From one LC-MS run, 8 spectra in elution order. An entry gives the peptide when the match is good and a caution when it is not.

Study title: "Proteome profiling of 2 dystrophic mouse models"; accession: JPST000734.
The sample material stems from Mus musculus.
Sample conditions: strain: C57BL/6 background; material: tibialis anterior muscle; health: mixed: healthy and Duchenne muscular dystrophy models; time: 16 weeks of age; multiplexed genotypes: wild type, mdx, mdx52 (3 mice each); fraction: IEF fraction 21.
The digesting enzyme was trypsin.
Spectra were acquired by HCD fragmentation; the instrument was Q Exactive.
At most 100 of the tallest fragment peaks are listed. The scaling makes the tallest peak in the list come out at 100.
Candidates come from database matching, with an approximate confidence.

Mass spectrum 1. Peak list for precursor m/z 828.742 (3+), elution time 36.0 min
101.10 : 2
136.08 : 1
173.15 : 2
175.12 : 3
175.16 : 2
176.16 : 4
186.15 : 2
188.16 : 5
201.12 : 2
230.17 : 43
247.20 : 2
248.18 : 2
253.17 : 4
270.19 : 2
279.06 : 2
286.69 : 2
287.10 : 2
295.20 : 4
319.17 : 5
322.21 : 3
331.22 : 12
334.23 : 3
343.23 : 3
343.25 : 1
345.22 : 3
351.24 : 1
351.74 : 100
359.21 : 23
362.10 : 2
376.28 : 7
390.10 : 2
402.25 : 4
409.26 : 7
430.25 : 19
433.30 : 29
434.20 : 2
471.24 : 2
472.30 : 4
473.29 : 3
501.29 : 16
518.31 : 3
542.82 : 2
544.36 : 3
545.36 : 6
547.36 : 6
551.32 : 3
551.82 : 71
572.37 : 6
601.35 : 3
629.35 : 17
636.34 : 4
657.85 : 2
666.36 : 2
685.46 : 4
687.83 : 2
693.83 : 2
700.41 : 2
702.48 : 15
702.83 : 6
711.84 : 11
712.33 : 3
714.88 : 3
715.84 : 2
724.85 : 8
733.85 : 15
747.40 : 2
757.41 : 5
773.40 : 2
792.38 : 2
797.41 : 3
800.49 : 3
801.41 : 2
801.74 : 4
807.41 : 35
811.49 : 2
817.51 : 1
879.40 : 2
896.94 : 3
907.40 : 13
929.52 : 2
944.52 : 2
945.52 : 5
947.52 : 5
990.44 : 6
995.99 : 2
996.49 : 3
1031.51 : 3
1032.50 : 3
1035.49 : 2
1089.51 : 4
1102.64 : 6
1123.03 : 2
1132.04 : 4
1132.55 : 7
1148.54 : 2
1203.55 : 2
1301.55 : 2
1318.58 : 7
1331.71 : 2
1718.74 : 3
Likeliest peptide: [TMT6plex]-EAAQM[Oxidation]DM[Dioxidation]VNDGVEDLRGK[TMT6plex] (very likely)
Explained intensity: 69%
Fragment matches:
230.17	intact tag
270.19	internal LR
279.06	internal DM[Dioxidation]
286.69	y3-NH3++
287.10	internal NDG
295.20	y3++
331.22	a1
343.23	y4-NH3++
351.74	y4++
359.21	b1
376.28	y1
402.25	a2
409.26	y5++
430.25	b2
433.30	y2
473.29	a3
501.29	b3
542.82	y8-H2O++
551.82	y8++
572.37	y3-NH3
601.35	a4
629.35	b4
657.85	y10-NH3++
666.36	y10++
685.46	y4-NH3
702.48	y4
797.41	y12++
807.41	prec-CH4SO+++
817.51	y5
929.52	y6-NH3
990.44	b7-CH4SO
1089.51	b8-CH4SO
1102.64	y8
1203.55	b9-CH4SO
1318.58	b10-CH4SO
1331.71	y10
1718.74	b14-CH4SO

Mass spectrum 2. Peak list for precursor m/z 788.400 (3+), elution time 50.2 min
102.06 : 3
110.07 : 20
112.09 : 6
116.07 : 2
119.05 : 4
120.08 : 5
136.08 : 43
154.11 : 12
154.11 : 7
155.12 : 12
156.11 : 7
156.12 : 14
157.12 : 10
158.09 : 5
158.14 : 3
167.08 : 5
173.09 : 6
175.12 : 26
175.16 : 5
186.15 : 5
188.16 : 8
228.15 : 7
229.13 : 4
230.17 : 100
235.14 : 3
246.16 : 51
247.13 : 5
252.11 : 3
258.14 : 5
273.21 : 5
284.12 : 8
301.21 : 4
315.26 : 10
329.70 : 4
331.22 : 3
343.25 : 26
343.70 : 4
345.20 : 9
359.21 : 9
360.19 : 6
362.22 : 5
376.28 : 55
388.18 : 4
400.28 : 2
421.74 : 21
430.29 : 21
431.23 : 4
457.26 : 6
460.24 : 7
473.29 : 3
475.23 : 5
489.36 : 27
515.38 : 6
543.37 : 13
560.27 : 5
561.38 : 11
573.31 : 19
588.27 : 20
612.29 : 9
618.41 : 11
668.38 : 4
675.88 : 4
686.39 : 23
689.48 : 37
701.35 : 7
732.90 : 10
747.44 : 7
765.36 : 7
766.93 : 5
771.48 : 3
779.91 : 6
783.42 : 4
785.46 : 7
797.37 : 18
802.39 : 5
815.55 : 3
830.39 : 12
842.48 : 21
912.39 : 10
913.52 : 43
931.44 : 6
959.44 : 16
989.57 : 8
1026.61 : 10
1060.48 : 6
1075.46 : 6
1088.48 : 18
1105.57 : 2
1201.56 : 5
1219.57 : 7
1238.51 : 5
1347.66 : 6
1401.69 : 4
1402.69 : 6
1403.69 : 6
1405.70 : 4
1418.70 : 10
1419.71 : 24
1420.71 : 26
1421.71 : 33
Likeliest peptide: [TMT6plex]-DK[Succinyl]LVGAIVYYDGQHNDAR (very likely)
Explained intensity: 40%
Fragment matches:
110.07	immonium H
112.09	immonium R-NH3
136.08	immonium Y
158.09	y1-NH3
175.12	y1
229.13	y2-NH3
230.17	intact tag
246.16	y2
343.70	b3++
345.20	b1
421.74	b5++
457.26	b6++
475.23	y4
573.31	b2
612.29	y5
668.38	b3-H2O
686.39	b3
785.46	b4
797.37	y7
842.48	b5
912.39	y8
913.52	b6
1026.61	b7
1075.46	y9
1238.51	y10

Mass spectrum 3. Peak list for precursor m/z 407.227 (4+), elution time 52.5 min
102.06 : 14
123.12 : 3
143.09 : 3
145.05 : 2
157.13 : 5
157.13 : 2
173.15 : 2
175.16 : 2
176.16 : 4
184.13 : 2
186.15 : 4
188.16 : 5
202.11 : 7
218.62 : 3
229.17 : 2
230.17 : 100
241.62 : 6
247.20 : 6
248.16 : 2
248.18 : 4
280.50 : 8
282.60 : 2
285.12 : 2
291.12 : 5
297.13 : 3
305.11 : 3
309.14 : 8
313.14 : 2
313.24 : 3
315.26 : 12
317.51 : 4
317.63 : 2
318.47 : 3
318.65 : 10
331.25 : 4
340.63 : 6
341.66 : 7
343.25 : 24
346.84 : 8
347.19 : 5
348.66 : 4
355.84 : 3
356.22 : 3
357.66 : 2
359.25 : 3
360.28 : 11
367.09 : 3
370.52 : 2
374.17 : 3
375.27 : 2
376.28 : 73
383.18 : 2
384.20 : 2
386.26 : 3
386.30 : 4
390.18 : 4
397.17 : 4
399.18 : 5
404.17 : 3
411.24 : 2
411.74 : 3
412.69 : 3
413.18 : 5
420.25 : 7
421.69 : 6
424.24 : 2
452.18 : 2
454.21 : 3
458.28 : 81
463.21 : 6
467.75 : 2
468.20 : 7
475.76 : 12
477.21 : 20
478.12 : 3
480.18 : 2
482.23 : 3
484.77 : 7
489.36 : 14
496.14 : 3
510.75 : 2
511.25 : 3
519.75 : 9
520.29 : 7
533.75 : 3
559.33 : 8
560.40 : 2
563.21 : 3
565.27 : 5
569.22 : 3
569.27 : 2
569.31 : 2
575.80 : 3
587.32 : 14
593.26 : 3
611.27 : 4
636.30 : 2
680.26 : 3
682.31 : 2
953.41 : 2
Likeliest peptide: [TMT6plex]-LDEAEQLALK[TMT6plex] plus a calcium ion in place of two protons (+37.947 Da), site not determined (toss-up); or [TMT6plex]-LDEAEQIALK[TMT6plex] plus a calcium ion in place of two protons (+37.947 Da), site not determined (toss-up)
Fragment matches (best match):
102.06	immonium E
230.17	intact tag
315.26	a1
343.25	b1
359.25	y1-NH3
367.09	internal AE[Cation:Ca]Q
376.28	y1
458.28	b2
475.76	y6-H2O++
480.18	internal AE[Cation:Ca]QL
484.77	y6++
489.36	y2
496.14	internal EAE[Cation:Ca]Q
520.29	y7++
559.33	a3
560.40	y3
569.31	b3-H2O
575.80	y8-H2O++
587.32	b3
953.41	b6

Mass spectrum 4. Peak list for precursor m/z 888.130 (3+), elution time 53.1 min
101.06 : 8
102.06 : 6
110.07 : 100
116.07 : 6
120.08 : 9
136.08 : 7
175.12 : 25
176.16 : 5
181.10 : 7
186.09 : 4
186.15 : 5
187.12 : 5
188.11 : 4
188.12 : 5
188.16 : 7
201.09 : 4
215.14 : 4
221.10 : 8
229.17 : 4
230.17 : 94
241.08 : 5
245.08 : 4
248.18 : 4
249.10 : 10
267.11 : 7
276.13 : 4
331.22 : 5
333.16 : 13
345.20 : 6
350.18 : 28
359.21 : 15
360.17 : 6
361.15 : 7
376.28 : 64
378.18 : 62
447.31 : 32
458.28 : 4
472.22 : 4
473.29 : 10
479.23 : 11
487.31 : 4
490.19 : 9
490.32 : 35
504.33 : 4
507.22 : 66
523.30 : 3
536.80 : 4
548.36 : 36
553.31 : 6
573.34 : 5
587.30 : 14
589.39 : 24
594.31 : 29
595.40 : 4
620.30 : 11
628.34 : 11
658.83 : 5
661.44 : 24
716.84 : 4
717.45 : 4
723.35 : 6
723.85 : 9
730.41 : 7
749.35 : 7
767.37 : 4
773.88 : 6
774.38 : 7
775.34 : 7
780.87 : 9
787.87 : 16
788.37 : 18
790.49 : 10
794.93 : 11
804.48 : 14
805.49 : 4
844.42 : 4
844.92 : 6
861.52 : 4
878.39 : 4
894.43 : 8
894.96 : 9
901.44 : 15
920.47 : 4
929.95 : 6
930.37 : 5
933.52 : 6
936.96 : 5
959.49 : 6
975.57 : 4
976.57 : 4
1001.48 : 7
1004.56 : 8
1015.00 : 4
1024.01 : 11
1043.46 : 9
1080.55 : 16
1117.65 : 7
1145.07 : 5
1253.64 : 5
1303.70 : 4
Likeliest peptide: [TMT6plex]-ELTERAE[Methyl]DEEEINAELTAK[TMT6plex] (toss-up); or [TMT6plex]-ELTE[Methyl]RAEDEEEINAELTAK[TMT6plex] (toss-up); or [TMT6plex]-ELTER[Methyl]AEDEEEINAELTAK[TMT6plex] (long shot)
Fragment matches (best match):
102.06	immonium E
230.17	intact tag
331.22	a1
359.21	b1
376.28	y1
447.31	y2
536.80	b7++
548.36	y3
573.34	b3
594.31	b8++
658.83	b9++
661.44	y4
723.35	b10++
723.85	b10++ 13C
787.87	b11++
788.37	b11++ 13C
790.49	y5
844.42	b12++
844.92	b12++ 13C
861.52	y6
901.44	b13++
936.96	b14++
975.57	y7
976.57	y7 13C
1001.48	b15++

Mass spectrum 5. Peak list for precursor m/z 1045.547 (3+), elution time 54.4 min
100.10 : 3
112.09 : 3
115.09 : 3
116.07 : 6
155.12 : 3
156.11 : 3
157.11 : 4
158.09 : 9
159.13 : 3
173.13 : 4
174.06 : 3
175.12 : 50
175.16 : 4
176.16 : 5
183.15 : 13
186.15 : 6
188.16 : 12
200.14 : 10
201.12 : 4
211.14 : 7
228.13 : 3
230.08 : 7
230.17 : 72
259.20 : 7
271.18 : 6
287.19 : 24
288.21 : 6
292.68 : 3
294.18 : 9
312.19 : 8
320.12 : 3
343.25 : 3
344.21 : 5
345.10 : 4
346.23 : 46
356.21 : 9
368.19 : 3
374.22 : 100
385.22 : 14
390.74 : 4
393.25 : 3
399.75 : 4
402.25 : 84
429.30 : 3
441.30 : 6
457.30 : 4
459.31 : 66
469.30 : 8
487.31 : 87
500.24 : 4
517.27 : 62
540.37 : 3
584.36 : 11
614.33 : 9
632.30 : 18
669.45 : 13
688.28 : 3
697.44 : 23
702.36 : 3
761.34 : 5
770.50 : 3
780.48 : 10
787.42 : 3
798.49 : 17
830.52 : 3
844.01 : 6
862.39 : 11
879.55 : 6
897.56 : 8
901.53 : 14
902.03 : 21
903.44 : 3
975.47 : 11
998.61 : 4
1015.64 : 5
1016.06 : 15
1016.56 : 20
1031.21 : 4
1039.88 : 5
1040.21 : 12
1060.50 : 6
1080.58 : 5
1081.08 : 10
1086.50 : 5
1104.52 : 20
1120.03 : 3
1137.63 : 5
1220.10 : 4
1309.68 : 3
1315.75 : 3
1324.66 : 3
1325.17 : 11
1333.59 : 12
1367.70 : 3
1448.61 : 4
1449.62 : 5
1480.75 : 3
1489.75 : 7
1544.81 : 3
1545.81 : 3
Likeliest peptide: [TMT6plex]-GSLPITVTW[Dioxidation]LK[TMT6plex]DNDEITEDDNIR (very likely)
Explained intensity: 85%
Fragment matches:
112.09	immonium R-NH3
157.11	y1-H2O
158.09	y1-NH3
173.13	internal SL-CO
175.12	y1
183.15	internal LP-CO
200.14	internal NI-CO
201.12	internal SL
211.14	internal LP
228.13	internal NI
230.08	internal DN
230.17	intact tag
259.20	a1
271.18	y2-NH3
287.19	b1
288.21	y2
294.18	internal PIT-H2O
312.19	internal PIT
320.12	internal TW[Dioxidation]
345.10	internal DND
346.23	a2
356.21	b2-H2O
374.22	b2
385.22	y3-NH3
402.25	y3
459.31	a3
469.30	b3-H2O
487.31	b3
500.24	y4-NH3
517.27	y4
584.36	b4
632.30	y5
669.45	a5
697.44	b5
702.36	internal K[TMT6plex]DND
761.34	y6
770.50	a6
780.48	b6-H2O
798.49	b6
844.01	b11++
862.39	y7
879.55	b7-H2O
897.56	b7
901.53	b12++
902.03	b12++ 13C
903.44	y13++
975.47	y8
998.61	b8
1016.06	b14++
1016.56	b14++ 13C
1060.50	y15-NH3++
1080.58	b15++
1081.08	b15++ 13C
1086.50	y9-H2O
1104.52	y9
1309.68	b19++
1324.66	y20++
1333.59	y11
1448.61	y12
1449.62	y12 13C

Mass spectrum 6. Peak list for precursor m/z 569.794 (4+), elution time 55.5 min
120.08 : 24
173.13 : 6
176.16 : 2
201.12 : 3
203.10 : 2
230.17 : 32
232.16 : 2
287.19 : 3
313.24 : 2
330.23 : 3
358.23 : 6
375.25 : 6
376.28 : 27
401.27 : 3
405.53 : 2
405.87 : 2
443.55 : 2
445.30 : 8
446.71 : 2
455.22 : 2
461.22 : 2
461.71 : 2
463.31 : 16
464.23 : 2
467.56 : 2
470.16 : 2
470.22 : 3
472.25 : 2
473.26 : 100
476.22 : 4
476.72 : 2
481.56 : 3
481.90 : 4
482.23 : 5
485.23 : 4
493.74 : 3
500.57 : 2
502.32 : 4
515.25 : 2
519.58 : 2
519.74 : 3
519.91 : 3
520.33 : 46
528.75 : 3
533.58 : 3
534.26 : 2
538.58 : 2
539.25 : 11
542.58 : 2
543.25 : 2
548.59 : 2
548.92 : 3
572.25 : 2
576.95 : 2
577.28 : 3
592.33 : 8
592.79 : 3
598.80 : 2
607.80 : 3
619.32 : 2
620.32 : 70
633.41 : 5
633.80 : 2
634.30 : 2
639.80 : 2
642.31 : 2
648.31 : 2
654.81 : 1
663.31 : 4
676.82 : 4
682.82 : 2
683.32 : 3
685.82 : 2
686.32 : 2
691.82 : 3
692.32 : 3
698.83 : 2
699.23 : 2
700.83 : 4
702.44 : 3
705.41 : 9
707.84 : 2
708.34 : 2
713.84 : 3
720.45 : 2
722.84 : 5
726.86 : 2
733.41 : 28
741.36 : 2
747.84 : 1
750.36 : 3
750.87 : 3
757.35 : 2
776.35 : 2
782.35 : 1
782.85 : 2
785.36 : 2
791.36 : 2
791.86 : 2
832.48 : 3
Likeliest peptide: [TMT6plex]-GADFLVTEVENGGSLGSK[TMT6plex] with a calcium ion in place of two protons (+37.947 Da) (unlocalised) (very likely)
Fragment matches:
120.08	immonium F
173.13	internal VT-CO
201.12	internal VT
230.17	intact tag
232.16	y2++
287.19	b1
330.23	a2
358.23	b2
376.28	y1
445.30	y2-H2O
463.31	y2
473.26	b3
502.32	y3-H2O
520.33	y3
592.33	a4
598.80	y10-H2O++
607.80	y10++
620.32	b4
633.41	y4
663.31	y11-H2O++
702.44	y5-H2O
705.41	a5
713.84	y12-H2O++
720.45	y5
722.84	y12++
733.41	b5
832.48	b6

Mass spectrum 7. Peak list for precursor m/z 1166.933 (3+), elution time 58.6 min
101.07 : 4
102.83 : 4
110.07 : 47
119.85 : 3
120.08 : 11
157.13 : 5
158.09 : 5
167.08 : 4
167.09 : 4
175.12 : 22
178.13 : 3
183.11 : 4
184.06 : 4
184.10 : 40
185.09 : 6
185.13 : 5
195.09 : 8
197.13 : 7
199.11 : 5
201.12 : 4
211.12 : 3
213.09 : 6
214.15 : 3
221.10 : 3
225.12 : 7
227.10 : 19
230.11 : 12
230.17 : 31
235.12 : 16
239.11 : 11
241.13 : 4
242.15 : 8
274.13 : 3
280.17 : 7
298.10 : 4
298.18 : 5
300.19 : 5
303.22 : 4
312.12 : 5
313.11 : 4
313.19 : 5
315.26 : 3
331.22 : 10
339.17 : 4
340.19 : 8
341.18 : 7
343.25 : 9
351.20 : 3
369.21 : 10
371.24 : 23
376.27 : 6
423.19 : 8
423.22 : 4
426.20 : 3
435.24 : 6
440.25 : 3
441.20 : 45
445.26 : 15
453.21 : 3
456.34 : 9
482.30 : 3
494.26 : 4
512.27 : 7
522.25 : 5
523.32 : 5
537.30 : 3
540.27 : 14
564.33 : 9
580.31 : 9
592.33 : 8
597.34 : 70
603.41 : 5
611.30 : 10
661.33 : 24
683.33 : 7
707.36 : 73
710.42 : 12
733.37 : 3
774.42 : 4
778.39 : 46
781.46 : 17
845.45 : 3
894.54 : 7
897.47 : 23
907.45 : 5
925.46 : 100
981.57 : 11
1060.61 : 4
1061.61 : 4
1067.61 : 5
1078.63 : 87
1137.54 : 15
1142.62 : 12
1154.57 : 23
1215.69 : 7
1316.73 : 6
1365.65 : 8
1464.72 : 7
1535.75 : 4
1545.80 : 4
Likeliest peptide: [TMT6plex]-TNFDAFPDK[Succinyl]VAIQLNDTHPSLAIPELM[Oxidation]R (very likely)
Explained intensity: 71%
Fragment matches:
101.07	immonium Q
110.07	immonium H
120.08	immonium F
158.09	y1-NH3
175.12	y1
230.17	intact tag
274.13	y4-NH3++
280.17	internal PSL-H2O
298.18	internal PSL
303.22	a1
313.19	internal AIQ
331.22	b1
340.19	internal IPE
369.21	internal PSLA
371.24	y3-CH4SO
435.24	y3
441.20	internal PDK[Succinyl]
445.26	b2
482.30	internal PSLAI
540.27	internal PDK[Succinyl]V
564.33	a3
592.33	b3
597.34	y5-CH4SO
611.30	internal PDK[Succinyl]VA
661.33	y5
683.33	b9++
707.36	b4
710.42	y6-CH4SO
774.42	y6
778.39	b5
781.46	y7-CH4SO
845.45	y7
894.54	y8-CH4SO
897.47	a6
907.45	b6-H2O
925.46	b6
981.57	y9-CH4SO
1078.63	y10-CH4SO
1137.54	b8
1142.62	y10
1215.69	y11-CH4SO
1316.73	y12-CH4SO
1365.65	b9
1464.72	b10
1535.75	b11
1545.80	y14-CH4SO

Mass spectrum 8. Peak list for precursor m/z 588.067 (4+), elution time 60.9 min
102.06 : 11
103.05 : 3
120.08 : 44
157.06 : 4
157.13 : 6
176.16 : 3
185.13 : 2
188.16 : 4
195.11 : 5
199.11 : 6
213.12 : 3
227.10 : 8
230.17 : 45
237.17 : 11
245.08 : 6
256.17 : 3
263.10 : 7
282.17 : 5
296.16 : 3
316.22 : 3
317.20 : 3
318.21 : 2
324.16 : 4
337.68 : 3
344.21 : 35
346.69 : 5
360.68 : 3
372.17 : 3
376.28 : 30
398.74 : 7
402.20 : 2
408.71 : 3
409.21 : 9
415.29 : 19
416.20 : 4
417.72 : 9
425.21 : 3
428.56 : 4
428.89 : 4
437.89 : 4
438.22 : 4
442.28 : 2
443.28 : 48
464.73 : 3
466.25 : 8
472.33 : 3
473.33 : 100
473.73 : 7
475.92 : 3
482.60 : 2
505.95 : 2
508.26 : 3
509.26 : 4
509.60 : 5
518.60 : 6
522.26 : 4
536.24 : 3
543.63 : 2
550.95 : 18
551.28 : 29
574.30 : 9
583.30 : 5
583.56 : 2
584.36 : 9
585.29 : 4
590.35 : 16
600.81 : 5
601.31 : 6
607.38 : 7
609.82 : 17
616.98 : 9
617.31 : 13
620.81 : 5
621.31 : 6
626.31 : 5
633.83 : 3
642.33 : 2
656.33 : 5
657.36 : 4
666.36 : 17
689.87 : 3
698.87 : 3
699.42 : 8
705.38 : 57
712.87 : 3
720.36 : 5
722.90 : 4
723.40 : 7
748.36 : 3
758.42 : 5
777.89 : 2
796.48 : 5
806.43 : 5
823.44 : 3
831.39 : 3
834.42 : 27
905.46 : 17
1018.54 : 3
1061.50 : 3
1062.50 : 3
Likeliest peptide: [TMT6plex]-NVFDEAILAALEPPEPK[TMT6plex], carrying a calcium ion in place of two protons (+37.947 Da) at an undetermined site (very likely)
Fragment matches:
102.06	immonium E
120.08	immonium F
157.13	internal AI-CO
185.13	internal AI
195.11	internal PP
199.11	internal PE-CO
227.10	internal PE
230.17	intact tag
237.17	y2++
245.08	internal DE
256.17	internal LAA
263.10	internal FD
316.22	a1
324.16	internal PPE
344.21	b1
376.28	y1
398.74	y5++
415.29	a2
443.28	b2
473.33	y2
574.30	y8++
583.56	prec-H2O++++
584.36	y3-H2O
590.35	b3
600.81	y9-H2O++
601.31	y9-H2O++ 13C
609.82	y9++
657.36	y10-H2O++
666.36	y10++
699.42	y4
705.38	b4
722.90	y11++
723.40	y11++ 13C
758.42	y12++
796.48	y5
806.43	a5
834.42	b5
905.46	b6
1018.54	b7